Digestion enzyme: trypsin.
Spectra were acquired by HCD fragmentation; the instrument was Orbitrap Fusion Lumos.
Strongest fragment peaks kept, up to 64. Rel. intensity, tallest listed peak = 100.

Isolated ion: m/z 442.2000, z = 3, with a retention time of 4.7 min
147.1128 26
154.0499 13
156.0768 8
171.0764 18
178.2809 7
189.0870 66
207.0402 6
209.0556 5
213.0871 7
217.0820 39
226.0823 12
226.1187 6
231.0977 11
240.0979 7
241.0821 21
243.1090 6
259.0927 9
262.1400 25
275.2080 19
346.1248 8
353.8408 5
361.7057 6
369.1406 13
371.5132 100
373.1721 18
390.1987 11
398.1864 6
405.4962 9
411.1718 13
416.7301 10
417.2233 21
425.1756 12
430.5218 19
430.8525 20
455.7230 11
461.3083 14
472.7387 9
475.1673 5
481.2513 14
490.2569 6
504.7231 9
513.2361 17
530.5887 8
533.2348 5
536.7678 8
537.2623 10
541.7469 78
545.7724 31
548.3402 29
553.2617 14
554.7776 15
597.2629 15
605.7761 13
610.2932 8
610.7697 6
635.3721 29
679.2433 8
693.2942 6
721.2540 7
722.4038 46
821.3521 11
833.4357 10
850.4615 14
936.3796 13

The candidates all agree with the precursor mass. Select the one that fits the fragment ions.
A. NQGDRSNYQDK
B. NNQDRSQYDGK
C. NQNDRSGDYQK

(A)
The b and y ions that match come to 9 for A, 3 for B and 6 for C.

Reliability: secure, 99%
Assignments: {"y9(2+)": 541.7469, "y1": 147.1128, "y2": 262.1400, "y3-NH3": 373.1721, "y8(2+)": 513.2361, "y10-NH3(2+)": 597.2629, "y4": 553.2617, "y10(2+)": 605.7761, "b2-NH3": 226.0823, "y7(2+)": 455.7230, "y3": 390.1987, "y8-NH3(2+)": 504.7231, "b2": 243.1090, "y9-NH3(2+)": 533.2348}
Looks chimeric with: SEEEQSSSSVKK (3+, m/z 442.21): b2 217.0820, y2 275.2080, b3 346.1248, y4 461.3083, b4 475.1673, y5 548.3402, y6 635.3721, y7 722.4038, y8 850.4615